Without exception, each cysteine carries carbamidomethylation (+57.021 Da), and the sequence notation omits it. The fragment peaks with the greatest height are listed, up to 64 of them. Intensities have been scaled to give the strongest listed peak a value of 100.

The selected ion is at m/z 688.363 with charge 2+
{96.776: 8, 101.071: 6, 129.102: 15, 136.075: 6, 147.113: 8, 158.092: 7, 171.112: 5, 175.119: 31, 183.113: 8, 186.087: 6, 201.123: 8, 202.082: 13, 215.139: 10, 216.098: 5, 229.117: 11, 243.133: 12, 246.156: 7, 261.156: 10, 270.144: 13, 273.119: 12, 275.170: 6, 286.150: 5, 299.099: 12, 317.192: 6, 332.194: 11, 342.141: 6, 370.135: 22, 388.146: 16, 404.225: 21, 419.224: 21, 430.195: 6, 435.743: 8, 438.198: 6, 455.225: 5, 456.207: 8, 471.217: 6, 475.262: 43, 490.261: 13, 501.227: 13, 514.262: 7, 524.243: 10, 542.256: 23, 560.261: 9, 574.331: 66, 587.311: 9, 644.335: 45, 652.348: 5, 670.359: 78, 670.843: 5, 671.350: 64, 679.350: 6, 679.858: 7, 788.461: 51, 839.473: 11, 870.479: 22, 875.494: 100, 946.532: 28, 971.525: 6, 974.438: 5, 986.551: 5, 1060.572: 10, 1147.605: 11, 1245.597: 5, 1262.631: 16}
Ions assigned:
mz,ion
175.119,y1+ +R
246.156,y2+ +A
317.192,y3+ +A
404.225,y4+ +S
475.262,y5+ +A
574.331,y6+ +V
788.461,y8+ +TI
875.494,y9+ +S
946.532,y10+ +A
1060.572,y11+ +N
1147.605,y12+ +S
1262.631,y13+ +S(+27.99)
229.117,b2+ +IS(+27.99)
430.195,b4+ +SN
501.227,b5+ +A
158.092,y1-NH3+
1245.597,y13-NH3+
201.123,a2+
679.350,parent-H2O++
171.112,internal VA
186.087,internal NA
202.082,internal SN
215.139,internal TI
273.119,internal SNA
388.146,internal S(+27.99)SNA
Top hit: IS(+27.99)SNASTIVASAAR (0.55) or ISS(+27.99)NASTIVASAAR (0.30) or anything else (0.15)
Positional isomers that this scan does not fully resolve.
Observed mass: 1374.711 Da

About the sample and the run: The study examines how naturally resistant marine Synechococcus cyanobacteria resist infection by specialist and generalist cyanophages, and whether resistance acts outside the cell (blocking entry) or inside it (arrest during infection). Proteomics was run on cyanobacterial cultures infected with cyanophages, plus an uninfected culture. Enzymatic digestion was performed using trypsin. Acquisition details: instrument Q Exactive, fragmentation HCD.